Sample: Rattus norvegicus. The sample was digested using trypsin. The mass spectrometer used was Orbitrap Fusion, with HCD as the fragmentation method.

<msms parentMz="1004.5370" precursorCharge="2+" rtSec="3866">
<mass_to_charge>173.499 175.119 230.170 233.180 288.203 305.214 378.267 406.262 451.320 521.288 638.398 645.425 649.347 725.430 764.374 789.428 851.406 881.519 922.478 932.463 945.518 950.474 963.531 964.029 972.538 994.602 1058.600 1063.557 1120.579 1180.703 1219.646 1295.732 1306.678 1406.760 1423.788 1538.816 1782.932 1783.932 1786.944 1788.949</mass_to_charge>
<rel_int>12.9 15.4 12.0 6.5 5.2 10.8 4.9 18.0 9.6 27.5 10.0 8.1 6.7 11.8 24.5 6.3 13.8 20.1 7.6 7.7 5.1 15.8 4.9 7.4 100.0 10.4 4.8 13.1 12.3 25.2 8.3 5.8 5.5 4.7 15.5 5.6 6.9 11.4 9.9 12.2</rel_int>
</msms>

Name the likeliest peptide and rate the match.
[+304.2071]-TDQDSVIGVSPAVM[+15.9949]IR - 99%

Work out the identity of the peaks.
precursor-CH4SO 2+: 972.538
b2: 521.288
y12-CH4SO: 1180.703
b4: 764.374
y9-CH4SO: 881.519
b1: 406.262
b6: 950.474
y14-CH4SO: 1423.788
y1: 175.119
b5: 851.406
b7: 1063.557
b8: 1120.579
y7-CH4SO: 725.430
tag ion: 305.214
y10-CH4SO: 994.602
y6-CH4SO: 638.398
b9: 1219.646
b6-H2O: 932.463
a6: 922.478
b3: 649.347
y7: 789.428
y13-CH4SO: 1295.732
y15-CH4SO: 1538.816
b10: 1306.678
y2: 288.203
y9: 945.518
a1: 378.267
y10: 1058.600

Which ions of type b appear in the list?
b1, b2, b3, b4, b5, b6, b7, b8, b9 and b10.

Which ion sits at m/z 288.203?
The peak at m/z 288.203 is assigned to y2, which represents the last 2 residues (IR), charge 1+.

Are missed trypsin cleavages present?
The peptide contains none.

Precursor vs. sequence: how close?
That is an error of -1.8 ppm, since the calculated m/z is 1004.5388.